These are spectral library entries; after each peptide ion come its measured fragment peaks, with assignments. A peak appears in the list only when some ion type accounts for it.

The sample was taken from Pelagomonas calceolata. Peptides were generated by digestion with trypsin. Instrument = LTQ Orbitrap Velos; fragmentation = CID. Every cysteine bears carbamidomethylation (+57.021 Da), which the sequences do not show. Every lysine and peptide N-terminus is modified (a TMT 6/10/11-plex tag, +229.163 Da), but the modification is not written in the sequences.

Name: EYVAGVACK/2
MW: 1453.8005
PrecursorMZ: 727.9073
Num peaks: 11
607.322 692 y3
608.315 162 y3 iso1
621.347 748 b3
692.388 471 b4
749.400 367 b5
763.429 584 y5
834.463 999 y6
919.501 148 b7
933.549 366 y7
1079.520 57 b8
1096.594 346 y8
Assignment confidence: almost certain